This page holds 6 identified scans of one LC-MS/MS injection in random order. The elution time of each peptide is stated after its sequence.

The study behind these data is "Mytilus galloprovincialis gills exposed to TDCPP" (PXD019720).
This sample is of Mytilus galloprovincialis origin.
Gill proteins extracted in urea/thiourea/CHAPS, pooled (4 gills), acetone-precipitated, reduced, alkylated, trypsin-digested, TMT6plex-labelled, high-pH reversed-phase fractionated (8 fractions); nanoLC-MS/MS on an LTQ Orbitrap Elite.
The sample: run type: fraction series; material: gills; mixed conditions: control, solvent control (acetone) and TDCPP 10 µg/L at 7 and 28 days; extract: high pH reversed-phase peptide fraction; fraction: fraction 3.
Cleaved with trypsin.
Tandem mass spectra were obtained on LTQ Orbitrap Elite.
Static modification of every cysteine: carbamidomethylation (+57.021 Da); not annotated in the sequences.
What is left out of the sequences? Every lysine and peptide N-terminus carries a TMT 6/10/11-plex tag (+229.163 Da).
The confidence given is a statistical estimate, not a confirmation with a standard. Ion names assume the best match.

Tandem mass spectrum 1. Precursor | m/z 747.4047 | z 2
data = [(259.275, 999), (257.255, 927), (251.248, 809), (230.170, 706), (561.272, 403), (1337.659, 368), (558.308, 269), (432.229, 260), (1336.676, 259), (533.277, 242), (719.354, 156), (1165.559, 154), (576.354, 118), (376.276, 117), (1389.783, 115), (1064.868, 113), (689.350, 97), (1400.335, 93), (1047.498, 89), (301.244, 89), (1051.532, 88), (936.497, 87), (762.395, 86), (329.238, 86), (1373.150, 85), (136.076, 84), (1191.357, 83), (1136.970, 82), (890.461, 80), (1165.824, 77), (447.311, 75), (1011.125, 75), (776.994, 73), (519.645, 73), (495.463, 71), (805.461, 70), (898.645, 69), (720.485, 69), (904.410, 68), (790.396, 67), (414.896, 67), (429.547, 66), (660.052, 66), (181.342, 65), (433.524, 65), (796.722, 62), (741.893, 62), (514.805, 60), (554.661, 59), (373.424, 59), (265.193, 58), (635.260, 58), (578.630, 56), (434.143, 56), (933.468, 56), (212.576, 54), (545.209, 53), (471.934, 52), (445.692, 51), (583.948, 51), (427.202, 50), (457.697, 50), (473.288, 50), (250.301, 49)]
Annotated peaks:
mz,ion
376.276,y1
447.311,y2
576.354,y3
805.461,y5
936.497,y6
1051.532,y7
329.238,b1
558.308,b3
689.350,b4
790.396,b5
1047.498,b7
301.244,a1
230.170,tag ion
Interpretation: VNDMTQEAK
Chance of being right: 0.99
Other candidates: none
Elution time: 79.3 minutes

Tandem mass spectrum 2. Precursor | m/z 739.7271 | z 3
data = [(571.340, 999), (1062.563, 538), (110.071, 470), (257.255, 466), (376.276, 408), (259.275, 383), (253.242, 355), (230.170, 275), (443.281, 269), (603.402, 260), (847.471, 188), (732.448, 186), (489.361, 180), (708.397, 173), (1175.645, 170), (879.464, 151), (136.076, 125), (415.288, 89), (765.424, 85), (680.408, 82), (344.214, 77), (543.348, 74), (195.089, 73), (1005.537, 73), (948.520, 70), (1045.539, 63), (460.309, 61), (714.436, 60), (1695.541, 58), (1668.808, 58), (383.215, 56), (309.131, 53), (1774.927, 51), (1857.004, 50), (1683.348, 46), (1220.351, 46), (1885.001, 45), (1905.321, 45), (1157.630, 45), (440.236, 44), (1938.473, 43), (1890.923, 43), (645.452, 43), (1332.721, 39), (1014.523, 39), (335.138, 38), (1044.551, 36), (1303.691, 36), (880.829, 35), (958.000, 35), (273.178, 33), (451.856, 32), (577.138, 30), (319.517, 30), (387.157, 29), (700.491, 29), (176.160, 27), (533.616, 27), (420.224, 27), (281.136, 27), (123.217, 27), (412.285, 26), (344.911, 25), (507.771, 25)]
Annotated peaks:
mz,ion
376.276,y1
489.361,y2
603.402,y3
732.448,y4
847.471,y5
948.520,y6
1005.537,y7
1062.563,y8
1175.645,y9
344.214,b1
443.281,b2
571.340,b3
708.397,b4
765.424,b5
383.215,b5++
879.464,b6
440.236,b6++
714.436,y4-H2O
1044.551,y8-H2O
1045.539,y8-NH3
1157.630,y9-H2O
415.288,a2
543.348,a3
680.408,a4
195.089,internal HG
309.131,internal HGN
335.138,internal GNY
110.071,imm(H)
136.076,imm(Y)
230.170,tag ion
Interpretation: NVQHGNYLGGTDENLK
Chance of being right: 0.99
Other candidates: none
Elution time: 86.9 minutes

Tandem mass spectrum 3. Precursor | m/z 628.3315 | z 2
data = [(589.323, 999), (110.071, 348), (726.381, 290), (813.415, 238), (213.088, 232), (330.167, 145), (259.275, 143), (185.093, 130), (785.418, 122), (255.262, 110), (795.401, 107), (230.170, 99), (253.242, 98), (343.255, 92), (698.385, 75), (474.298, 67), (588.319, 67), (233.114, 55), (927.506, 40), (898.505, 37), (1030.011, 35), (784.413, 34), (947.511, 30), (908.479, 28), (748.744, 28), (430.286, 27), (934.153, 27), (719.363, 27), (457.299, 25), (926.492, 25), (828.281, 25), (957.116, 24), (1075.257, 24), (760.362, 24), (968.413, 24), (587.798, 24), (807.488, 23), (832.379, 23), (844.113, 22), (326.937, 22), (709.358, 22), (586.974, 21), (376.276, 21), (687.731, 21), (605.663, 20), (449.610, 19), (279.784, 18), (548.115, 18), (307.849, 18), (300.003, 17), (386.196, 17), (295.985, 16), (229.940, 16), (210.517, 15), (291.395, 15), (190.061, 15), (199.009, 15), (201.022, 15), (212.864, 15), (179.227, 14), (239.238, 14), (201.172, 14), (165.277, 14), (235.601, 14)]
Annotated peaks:
mz,ion
233.114,y2
330.167,y3
343.255,b1
474.298,b2
589.323,b3
726.381,b4
813.415,b5
926.492,b6
795.401,b5-H2O
698.385,a4
785.418,a5
898.505,a6
185.093,internal PD-CO
213.088,internal PD
110.071,imm(H)
230.170,tag ion
Interpretation: LMDHSIPDV
Chance of being right: 0.99
Other candidates: none
Elution time: 129.4 minutes

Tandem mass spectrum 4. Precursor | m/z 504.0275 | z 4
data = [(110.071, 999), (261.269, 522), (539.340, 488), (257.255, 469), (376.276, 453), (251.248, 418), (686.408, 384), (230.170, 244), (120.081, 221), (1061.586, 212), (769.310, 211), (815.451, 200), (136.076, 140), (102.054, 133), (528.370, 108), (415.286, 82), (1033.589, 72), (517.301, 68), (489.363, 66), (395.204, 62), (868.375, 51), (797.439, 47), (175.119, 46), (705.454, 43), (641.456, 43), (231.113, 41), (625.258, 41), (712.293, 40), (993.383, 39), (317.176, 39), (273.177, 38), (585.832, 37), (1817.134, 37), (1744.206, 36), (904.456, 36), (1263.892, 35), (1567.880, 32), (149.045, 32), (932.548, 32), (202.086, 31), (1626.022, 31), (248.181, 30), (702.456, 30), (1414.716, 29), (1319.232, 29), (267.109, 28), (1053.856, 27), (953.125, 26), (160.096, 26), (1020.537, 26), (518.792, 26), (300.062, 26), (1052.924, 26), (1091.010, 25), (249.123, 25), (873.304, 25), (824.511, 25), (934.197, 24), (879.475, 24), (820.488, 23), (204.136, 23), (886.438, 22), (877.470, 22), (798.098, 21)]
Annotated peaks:
mz,ion
376.276,y1
539.340,y2
686.408,y3
815.451,y4
702.456,b2
932.548,b4
1061.586,b5
797.439,y4-H2O
1033.589,a5
267.109,internal EH
102.054,imm(E)
110.071,imm(H)
120.081,imm(F)
136.076,imm(Y)
230.170,tag ion
Interpretation: KDETEHEFYK
Chance of being right: 0.99
Other candidates: none
Elution time: 76.1 minutes

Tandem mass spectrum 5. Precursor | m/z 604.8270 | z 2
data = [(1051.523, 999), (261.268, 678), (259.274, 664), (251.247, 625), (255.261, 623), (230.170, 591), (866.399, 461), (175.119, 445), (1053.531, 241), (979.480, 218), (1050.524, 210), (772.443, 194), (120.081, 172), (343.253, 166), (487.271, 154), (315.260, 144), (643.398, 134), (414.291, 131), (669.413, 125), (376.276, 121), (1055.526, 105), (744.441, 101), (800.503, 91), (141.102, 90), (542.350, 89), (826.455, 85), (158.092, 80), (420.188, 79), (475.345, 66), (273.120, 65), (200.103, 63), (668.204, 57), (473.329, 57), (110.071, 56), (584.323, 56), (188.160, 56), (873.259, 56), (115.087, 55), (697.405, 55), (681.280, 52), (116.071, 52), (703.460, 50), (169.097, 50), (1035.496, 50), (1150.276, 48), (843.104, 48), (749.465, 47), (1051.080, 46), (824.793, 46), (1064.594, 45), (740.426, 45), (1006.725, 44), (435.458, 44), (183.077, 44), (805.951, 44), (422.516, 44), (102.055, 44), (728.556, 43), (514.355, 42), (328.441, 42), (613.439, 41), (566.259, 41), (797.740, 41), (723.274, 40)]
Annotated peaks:
mz,ion
175.119,y1
566.259,y4
866.399,y7
343.253,b1
414.291,b2
542.350,b3
643.398,b4
772.443,b5
158.092,y1-NH3
273.120,y2-NH3
420.188,y3-NH3
315.260,a1
514.355,a3
744.441,a5
102.055,imm(E)
120.081,imm(F)
230.170,tag ion
Interpretation: IAQTEFDR
Chance of being right: 0.99
Other candidates: none
Elution time: 84.1 minutes

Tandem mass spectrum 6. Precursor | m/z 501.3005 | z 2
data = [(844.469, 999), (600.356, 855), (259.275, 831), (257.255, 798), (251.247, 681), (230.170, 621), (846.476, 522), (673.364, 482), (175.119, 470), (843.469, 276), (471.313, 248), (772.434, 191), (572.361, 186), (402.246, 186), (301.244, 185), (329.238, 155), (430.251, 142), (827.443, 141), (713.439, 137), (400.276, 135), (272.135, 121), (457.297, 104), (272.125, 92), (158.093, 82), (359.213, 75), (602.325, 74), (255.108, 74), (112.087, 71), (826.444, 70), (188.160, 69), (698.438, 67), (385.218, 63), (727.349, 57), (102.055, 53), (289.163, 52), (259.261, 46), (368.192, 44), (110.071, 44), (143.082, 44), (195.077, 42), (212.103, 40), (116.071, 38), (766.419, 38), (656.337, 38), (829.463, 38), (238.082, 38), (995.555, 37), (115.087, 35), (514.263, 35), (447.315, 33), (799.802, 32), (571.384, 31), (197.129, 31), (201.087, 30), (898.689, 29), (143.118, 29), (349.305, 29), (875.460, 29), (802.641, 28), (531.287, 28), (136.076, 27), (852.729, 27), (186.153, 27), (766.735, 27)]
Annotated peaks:
mz,ion
175.119,y1
289.163,y2
402.246,y3
531.287,y4
602.325,y5
673.364,y6
329.238,b1
400.276,b2
471.313,b3
600.356,b4
713.439,b5
158.093,y1-NH3
272.135,y2-NH3
385.218,y3-NH3
514.263,y4-NH3
656.337,y6-NH3
301.244,a1
572.361,a4
272.125,internal AAE
102.055,imm(E)
112.087,imm(R-NH3)
230.170,tag ion
Interpretation: VAAELNR
Chance of being right: 0.99
Other candidates: none
Elution time: 60.9 minutes